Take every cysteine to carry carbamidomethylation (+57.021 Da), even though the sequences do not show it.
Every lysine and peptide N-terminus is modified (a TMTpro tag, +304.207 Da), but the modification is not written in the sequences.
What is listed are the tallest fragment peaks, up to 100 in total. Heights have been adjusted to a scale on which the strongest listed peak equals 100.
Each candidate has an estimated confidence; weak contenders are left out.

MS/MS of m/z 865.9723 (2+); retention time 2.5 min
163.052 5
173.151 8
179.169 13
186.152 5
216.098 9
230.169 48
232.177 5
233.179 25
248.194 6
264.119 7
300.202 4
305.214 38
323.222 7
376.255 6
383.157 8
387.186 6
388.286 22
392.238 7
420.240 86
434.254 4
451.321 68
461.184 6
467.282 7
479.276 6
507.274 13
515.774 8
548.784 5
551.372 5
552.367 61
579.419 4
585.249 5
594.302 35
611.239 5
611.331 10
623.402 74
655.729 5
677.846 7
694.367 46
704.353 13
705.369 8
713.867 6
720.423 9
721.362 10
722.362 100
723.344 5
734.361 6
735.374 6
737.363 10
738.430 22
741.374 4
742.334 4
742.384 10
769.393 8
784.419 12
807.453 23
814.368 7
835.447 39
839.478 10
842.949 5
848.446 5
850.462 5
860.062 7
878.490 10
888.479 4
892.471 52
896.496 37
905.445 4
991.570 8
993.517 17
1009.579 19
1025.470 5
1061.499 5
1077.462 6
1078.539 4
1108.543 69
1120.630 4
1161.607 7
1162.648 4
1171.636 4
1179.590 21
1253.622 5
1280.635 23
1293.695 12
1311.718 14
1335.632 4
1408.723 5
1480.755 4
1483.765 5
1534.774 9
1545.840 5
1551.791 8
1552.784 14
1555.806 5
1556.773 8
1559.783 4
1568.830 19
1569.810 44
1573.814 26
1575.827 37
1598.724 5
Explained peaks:
451.321,y1 +K
552.367,y2 +T
623.402,y3 +A
738.430,y4 +D
839.478,y5 +T
896.496,y6 +G
1009.579,y7 +L
1311.718,y10 +SSQ
420.240,b1 +D
507.274,b2 +S
594.302,b3 +S
722.362,b4 +Q
835.447,b5 +L
892.471,b6 +G
993.517,b7 +T
1108.543,b8 +D
1179.590,b9 +A
1280.635,b10 +T
720.423,y4-H2O
878.490,y6-H2O
991.570,y7-H2O
1120.630,y8-NH3
1293.695,y10-H2O
704.353,b4-H2O
479.276,a2
694.367,a4
807.453,a5
216.098,int(SQ)
387.186,int(LGTD)
305.214,tag ion
Possible peptides:
- DSSQLGTDATK (prob. 0.99)
Molecular formula: C60[13C]14H125N15[15N]4O27 | Calculated mass: 1729.9343 Da | Matched intensity: 60% | Bonds covered: 10 of 10 | Protein: Band 4.1-like protein 2 (EPB41L2, O43491) | Neutral mass: 1729.930 Da | Residues whose order the peaks leave open: none

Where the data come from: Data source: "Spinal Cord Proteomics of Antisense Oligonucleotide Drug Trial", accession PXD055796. organism=Homo sapiens. Conditions of this sample: run type: fraction series; material: spinal cord tissue; extract: high-pH reversed-phase peptide fraction; fraction: 62. For digestion, trypsin was used. Which instrument and fragmentation? Orbitrap Astral and HCD.